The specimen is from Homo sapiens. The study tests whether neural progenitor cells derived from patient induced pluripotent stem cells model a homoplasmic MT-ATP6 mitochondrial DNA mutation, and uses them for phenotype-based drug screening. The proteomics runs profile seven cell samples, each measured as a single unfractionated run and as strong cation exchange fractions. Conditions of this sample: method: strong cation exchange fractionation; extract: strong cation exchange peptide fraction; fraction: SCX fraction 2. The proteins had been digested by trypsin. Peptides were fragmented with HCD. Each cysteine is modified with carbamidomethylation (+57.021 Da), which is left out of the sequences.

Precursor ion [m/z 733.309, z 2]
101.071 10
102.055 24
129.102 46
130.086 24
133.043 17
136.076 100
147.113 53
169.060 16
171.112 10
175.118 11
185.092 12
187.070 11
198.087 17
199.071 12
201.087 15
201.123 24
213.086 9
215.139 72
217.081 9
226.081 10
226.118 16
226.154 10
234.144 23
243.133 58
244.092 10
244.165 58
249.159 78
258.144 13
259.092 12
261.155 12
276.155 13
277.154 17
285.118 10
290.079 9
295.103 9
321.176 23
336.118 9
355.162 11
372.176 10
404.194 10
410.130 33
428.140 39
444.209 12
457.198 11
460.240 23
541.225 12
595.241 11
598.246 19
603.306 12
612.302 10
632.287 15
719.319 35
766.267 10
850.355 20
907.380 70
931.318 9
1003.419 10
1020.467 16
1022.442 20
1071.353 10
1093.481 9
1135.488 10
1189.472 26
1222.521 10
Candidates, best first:
1) EGGSDLGMSGN[+0.9840]SEPK, probability 99%
Mods: deamidation on N11 | Monoisotopic mass: 1464.6039 Da | Species: Homo sapiens | Order not shown by the fragments: E1-G2, G10-N11, S12-E13
Peak assignments: 147.11 y1 | 244.17 y2 | 460.24 y4 | 632.29 y6 | 719.32 y7 | 850.36 y8 | 907.38 y9 | 1020.47 y10 | 1135.49 y11 | 1222.52 y12 | 187.07 b2 | 244.09 b3 | 129.10 y1-H2O | 130.09 y1-NH3 | 226.15 y2-H2O | 169.06 b2-H2O | 226.08 b3-H2O | 428.14 b5-H2O | 541.23 b6-H2O | 598.25 b7-H2O | 102.06 a1